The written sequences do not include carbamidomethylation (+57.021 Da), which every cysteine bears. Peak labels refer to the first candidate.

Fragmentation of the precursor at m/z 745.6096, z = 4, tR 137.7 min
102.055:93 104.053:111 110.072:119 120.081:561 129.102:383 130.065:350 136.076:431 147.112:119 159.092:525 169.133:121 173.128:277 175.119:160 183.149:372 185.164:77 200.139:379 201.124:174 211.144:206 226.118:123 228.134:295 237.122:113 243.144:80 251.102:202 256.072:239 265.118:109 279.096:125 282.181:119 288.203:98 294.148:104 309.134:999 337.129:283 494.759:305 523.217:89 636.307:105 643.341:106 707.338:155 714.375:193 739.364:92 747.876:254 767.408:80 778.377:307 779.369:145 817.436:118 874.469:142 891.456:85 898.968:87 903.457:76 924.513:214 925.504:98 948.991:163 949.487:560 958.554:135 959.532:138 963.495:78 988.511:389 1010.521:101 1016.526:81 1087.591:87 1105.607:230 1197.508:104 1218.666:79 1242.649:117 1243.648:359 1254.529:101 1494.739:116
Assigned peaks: 147.11 is y1, 294.15 is y2, 523.22 is y4, 636.31 is y5, 707.34 is y6, 778.38 is y7, 891.46 is y8, 988.51 is y9, 494.76 is y9 2+, 279.10 is b2, 1197.51 is b9, 1254.53 is b10, 129.10 is y1-H2O, 643.34 is y6-CH4SO, 714.38 is y7-CH4SO, 924.51 is y9-CH4SO, 251.10 is a2, 282.18 is int. PIA, 104.05 is immonium M, 110.07 is immonium H, 120.08 is immonium F, 136.08 is immonium Y, 159.09 is immonium W
Interpretation: DYLM(ox)STHFWGPVANWGLPIAAINDM(ox)K
Match probability: 0.90
Other possibilities: none
Mods: oxidation on M4 and oxidation on M25 | Chemical formula: C137H199N33O38S2 | Precursor error: -0.1 ppm | Share of listed intensity explained: 39% | Bonds covered: 11 of 25 | Protein: Mitochondrial pyruvate carrier 1 (Mpc1, P63030) | Location: 20-45 | Measured neutral mass: 2978.409 Da | Residues the ladder does not order: D1-Y2, L3-W9, P11-L17, N23-D24

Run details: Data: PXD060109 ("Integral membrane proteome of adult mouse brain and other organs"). Sample source (organism): Mus musculus. Sample details: genotype: wild type; material: heart; extract: integral membrane fraction (carbonate-extracted); time: adult. Proteolytic enzyme: trypsin.